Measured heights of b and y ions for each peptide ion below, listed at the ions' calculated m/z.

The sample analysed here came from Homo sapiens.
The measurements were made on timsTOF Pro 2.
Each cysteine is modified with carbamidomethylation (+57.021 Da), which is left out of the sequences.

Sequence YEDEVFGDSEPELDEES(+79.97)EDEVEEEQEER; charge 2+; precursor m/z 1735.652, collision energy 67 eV
{175.119, 78} <y1>
{408.140, 52} <b3>
{433.204, 48} <y3>
{537.183, 30} <b4>
{561.263, 74} <y4>
{636.251, 75} <b5>
{690.305, 61} <y5>
{783.320, 65} <b6>
{819.348, 100} <y6>
{948.391, 51} <y7>
{1042.400, 48} <b9>
{1176.501, 51} <y9>
{1291.528, 28} <y10>
{1420.571, 42} <y11>
{1587.569, 57} <y12>
{1716.612, 22} <y13>
{1845.655, 34} <y14>
{1960.682, 33} <y15>

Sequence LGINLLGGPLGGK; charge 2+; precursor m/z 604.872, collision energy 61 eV
{171.113, 20} <b2>
{204.134, 33} <y2>
{261.156, 83} <y3>
{284.197, 24} <b3>
{374.240, 12} <y4>
{398.240, 36} <b4>
{471.293, 31} <y5>
{511.324, 35} <b5>
{528.314, 100} <y6>
{585.336, 96} <y7>
{698.420, 79} <y8>
{811.504, 28} <y9>
{925.547, 35} <y10>
{1038.631, 12} <y11>
{1095.652, 24} <y12>

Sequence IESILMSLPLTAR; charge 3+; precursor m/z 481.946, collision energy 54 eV
{175.119, 50} <y1>
{243.134, 61} <b2>
{246.156, 67} <y2>
{330.166, 31} <b3>
{347.204, 38} <y3>
{443.250, 31} <b4>
{460.288, 44} <y4>
{557.341, 100} <y5>
{670.425, 45} <y6>
{757.457, 36} <y7>
{888.497, 19} <y8>
{1114.665, 21} <y10>

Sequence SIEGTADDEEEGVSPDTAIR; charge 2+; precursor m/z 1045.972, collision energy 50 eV
{175.119, 100} <y1>
{460.288, 37} <y4>
{672.367, 39} <y6>
{759.400, 60} <y7>
{915.489, 56} <y9>
{1173.575, 44} <y11>
{1603.708, 20} <y15>
{1761.777, 19} <y17>

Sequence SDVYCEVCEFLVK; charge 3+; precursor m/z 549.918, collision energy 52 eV
{203.066, 38} <b2>
{246.181, 33} <y2>
{302.135, 100} <b3>
{359.265, 34} <y3>
{465.198, 29} <b4>
{506.334, 47} <y4>
{625.229, 18} <b5>
{635.376, 52} <y5>
{754.271, 33} <b6>
{795.407, 51} <y6>
{853.340, 22} <b7>
{894.475, 41} <y7>
{1183.549, 29} <y9>

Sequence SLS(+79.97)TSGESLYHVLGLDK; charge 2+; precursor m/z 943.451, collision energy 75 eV
{201.123, 26} <b2>
{262.140, 67} <y2>
{368.122, 24} <b3>
{375.224, 45} <y3>
{432.245, 63} <y4>
{469.169, 25} <b4>
{545.329, 100} <y5>
{613.223, 19} <b6>
{644.398, 37} <y6>
{742.266, 22} <b7>
{781.457, 56} <y7>
{829.298, 21} <b8>
{944.520, 33} <y8>
{1057.604, 69} <y9>
{1144.636, 54} <y10>
{1242.504, 20} <b11>
{1273.679, 13} <y11>
{1330.700, 26} <y12>
{1341.572, 20} <b12>
{1417.732, 22} <y13>
{1454.656, 13} <b13>
{1518.780, 22} <y14>
{1624.762, 3} <b15>
{1685.778, 15} <y15>
{1739.789, 11} <b16>

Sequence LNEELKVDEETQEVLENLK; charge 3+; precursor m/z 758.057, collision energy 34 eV
{147.113, 71} <y1>
{228.134, 100} <b2>
{260.197, 69} <y2>
{308.687, 45} <y5++>
{471.251, 39} <b8++>
{486.219, 51} <b4>
{503.282, 57} <y4>
{599.304, 61} <b5>
{600.293, 41} <b10++>
{616.366, 28} <y5>
{715.435, 64} <y6>
{826.467, 25} <b7>
{844.477, 8} <y7>
{941.494, 9} <b8>
{1199.579, 8} <b10>
{1300.627, 45} <b11>
{1446.696, 34} <y12>

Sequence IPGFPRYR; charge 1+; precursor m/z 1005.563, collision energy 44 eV
{175.119, 90} <y1>
{211.144, 100} <b2>
{591.336, 24} <y4>
{795.426, 53} <y6>
{831.451, 26} <b7>

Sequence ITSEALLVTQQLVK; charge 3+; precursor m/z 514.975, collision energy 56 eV
{215.139, 31} <b2>
{246.181, 46} <y2>
{359.265, 39} <y3>
{431.214, 38} <b4>
{487.324, 66} <y4>
{502.251, 100} <b5>
{615.382, 45} <y5>
{716.430, 51} <y6>
{815.499, 43} <y7>

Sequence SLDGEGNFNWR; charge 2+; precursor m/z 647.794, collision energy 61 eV
{175.119, 12} <y1>
{316.150, 15} <b3>
{361.198, 25} <y2>
{475.241, 29} <y3>
{502.214, 17} <b5>
{622.310, 14} <y4>
{736.353, 16} <y5>
{793.374, 28} <y6>
{922.417, 31} <y7>
{979.438, 41} <y8>
{1094.465, 100} <y9>
{1207.549, 11} <y10>

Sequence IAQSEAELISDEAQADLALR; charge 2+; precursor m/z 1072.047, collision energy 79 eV
{288.203, 80} <y2>
{313.187, 43} <b3>
{472.324, 50} <y4>
{529.262, 75} <b5>
{587.351, 51} <y5>
{600.299, 27} <b6>
{658.388, 100} <y6>
{729.341, 20} <b7>
{786.447, 39} <y7>
{842.425, 41} <b8>
{857.484, 95} <y8>
{955.509, 28} <b9>
{986.527, 43} <y9>
{1101.553, 54} <y10>
{1188.585, 56} <y11>
{1286.611, 56} <b12>
{1301.670, 46} <y12>
{1414.754, 19} <y13>
{1543.796, 32} <y14>
{1556.744, 36} <b15>
{1614.833, 22} <y15>
{1743.876, 45} <y16>
{1784.855, 43} <b17>
{1830.908, 27} <y17>
{1855.892, 38} <b18>